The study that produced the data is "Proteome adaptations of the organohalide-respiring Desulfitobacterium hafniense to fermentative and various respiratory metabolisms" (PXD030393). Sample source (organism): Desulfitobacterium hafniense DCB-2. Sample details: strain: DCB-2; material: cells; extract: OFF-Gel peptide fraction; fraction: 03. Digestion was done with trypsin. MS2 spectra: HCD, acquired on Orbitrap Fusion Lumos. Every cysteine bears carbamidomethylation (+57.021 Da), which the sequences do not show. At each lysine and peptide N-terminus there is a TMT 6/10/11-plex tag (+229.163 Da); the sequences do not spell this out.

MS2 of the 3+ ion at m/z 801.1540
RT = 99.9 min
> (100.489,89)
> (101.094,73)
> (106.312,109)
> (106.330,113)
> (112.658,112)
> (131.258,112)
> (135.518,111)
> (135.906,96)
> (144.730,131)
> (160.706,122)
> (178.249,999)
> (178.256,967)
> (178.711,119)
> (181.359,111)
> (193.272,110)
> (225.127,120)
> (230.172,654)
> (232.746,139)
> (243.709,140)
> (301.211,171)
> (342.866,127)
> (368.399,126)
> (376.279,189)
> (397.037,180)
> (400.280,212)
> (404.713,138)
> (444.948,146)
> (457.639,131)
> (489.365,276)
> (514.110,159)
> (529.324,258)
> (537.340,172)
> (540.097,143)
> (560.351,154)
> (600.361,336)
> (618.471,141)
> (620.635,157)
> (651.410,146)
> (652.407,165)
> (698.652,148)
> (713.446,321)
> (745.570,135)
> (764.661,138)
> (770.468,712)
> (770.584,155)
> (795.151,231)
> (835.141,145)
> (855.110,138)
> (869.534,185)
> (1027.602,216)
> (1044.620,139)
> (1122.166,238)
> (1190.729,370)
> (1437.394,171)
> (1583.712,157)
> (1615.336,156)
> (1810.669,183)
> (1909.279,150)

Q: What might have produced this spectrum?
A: AVEALGVASALAEEQKK
Probability correct: 99%

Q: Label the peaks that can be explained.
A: 376.279 y1; 560.351 y5++; 1190.729 y6; 652.407 y7++; 301.211 b1; 400.280 b2; 529.324 b3; 600.361 b4; 713.446 b5; 770.468 b6; 869.534 b7; 1027.602 b9; 795.151 prec-H2O+++; 230.172 whole tag

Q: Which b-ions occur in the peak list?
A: b1, b2, b3, b4, b5, b6, b7 and b9.

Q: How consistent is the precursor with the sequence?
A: The computed m/z is 801.1472; the error is therefore +8.5 ppm.

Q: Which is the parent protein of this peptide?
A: Methylated-DNA--protein-cysteine methyltransferase (Dhaf_1333, B8G271), residues 50 to 66.